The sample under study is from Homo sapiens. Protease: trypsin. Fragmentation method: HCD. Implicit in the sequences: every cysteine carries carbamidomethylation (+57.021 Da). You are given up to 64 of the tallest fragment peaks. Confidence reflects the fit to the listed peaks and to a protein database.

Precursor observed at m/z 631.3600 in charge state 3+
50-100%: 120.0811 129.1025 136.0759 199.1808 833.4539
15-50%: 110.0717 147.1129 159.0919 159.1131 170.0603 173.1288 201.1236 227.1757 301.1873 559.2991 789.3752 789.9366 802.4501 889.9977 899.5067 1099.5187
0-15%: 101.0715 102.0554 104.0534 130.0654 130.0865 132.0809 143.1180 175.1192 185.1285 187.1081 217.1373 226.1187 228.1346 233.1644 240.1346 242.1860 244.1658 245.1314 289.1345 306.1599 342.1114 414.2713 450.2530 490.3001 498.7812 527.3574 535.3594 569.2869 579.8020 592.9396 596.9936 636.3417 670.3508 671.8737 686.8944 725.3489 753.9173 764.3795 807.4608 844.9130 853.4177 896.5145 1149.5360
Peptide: LLSPLRDTPPPQSLMVK
Estimated probability: 99%
Mods: none; Formula: C85H146N22O24S; Calculated monoisotopic mass: 1891.0601 Da; Explained intensity: 44%; Bond coverage: 7 of 16; From protein: AF4/FMR2 family member 1 (AFF1, P51825); Location: 748-764; Species: Homo sapiens
Assignments: y1-H2O 129.1025, y15++ 833.4539, a2 199.1808, b2 227.1757, y14++ 789.9366, y16++ 889.9977, y7 802.4501, y8 899.5067, y1 147.1129, imm(Q) 101.0715, y1-NH3 130.0865, b8 896.5145, y9++ 498.7812, y8++ 450.2530, imm(M) 104.0534